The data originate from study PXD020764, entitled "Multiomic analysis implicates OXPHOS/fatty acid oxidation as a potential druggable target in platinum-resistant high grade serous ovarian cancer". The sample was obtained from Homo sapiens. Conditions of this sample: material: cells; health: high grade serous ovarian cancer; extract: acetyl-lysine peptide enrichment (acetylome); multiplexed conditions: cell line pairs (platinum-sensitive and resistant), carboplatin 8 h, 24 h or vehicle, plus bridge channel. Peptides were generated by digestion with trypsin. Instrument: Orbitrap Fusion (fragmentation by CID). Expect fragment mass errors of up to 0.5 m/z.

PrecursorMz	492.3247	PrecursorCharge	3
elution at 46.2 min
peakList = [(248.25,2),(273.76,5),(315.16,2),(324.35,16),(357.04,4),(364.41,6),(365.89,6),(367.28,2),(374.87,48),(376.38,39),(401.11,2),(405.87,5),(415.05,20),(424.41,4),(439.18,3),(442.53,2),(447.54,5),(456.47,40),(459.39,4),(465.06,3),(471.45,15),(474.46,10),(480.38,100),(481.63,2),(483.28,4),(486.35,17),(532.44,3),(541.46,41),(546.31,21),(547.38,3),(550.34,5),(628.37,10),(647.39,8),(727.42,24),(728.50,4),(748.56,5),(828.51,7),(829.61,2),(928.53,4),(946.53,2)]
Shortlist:
- (+229.16)-VVTVVTTK(+42.01)K(+229.16) [0.99]
Error: -0.9 ppm
Bond coverage: 6 of 8
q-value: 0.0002
Protein match: Probable ATP-dependent RNA helicase DDX46 (DDX46, Q7L014)
Protein positions: 264-272
Taxon: Homo sapiens
Residues the ladder does not order: V1-T3
Peak identities: 376.38 [y1]; 546.31 [y2]; 273.76 [y2^2]; 647.39 [y3]; 324.35 [y3^2]; 748.56 [y4]; 374.87 [y4^2]; 424.41 [y5^2]; 946.53 [y6]; 628.37 [b4]; 727.42 [b5]; 364.41 [b5^2]; 828.51 [b6]; 415.05 [b6^2]; 550.34 [b8^2]; 928.53 [y6-18]; 405.87 [b6-18^2]; 456.47 [b7-18^2]; 541.46 [b8-18^2]; 486.35 [p-18^3]; 547.38 [y2+i]; 728.50 [b5+i]; 829.61 [b6+i]